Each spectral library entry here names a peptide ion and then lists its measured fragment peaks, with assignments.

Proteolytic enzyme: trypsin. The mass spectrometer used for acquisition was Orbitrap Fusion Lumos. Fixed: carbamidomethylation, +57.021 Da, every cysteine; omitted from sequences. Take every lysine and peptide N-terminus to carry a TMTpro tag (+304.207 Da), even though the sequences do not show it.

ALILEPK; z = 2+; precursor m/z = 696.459
- 226.821:13
- 230.169:5
- 232.176:5
- 233.179:8
- 288.202:45
- 305.214:13 cleaved tag
- 348.256:6 a_1
- 376.250:32 b_1
- 387.237:5 y_4-NH3++
- 388.235:6
- 388.287:5
- 418.297:4
- 451.318:7 y_1
- 461.341:6 a_2
- 489.334:38 b_2
- 490.327:4
- 531.287:12
- 548.371:100 y_2
- 563.860:6
- 574.421:6 a_3
- 602.418:45 b_3
- 620.401:4
- 659.403:12 y_3-H2O
- 677.413:15 y_3
- 715.502:30 b_4
- 790.497:18 y_4
- 816.550:5 a_5
- 844.543:49 b_5
- 899.994:4
- 900.495:5
- 903.581:10 y_5
- 963.026:4
- 963.523:12
- 966.031:5
- 966.529:8
- 1016.667:8 y_6
- 1108.540:4
- 1230.774:21
- 1231.774:32
- 1235.785:8
P(correct): 99%

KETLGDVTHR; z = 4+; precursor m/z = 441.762
- 110.071:9 immonium H
- 175.119:19 y_1
- 207.116:6 y_3++
- 226.812:7
- 226.828:12
- 239.114:4 internal TH
- 295.150:6 y_2-NH3
- 305.214:6 cleaved tag
- 307.873:4
- 312.178:16 y_2
- 322.241:4
- 342.674:5 y_6++
- 355.263:6
- 369.261:43 b_1++
- 388.287:4
- 396.197:7 y_3-NH3
- 413.225:51 y_3
- 419.785:12
- 433.783:80 b_2++
- 462.290:11
- 470.309:22
- 475.301:23 b_3-H2O++
- 484.307:100 b_3++
- 502.334:4
- 503.337:5
- 512.293:31 y_4
- 526.850:7
- 540.849:10 b_4++
- 569.360:16 b_5++
- 577.381:3
- 582.321:4
- 626.372:6
- 626.873:55 b_6++
- 627.318:14 y_5
- 667.319:5 y_6-NH3
- 684.341:47 y_6
- 797.423:6 y_7
- 807.467:6
- 1091.605:8
- 1092.601:12
P(correct): 99%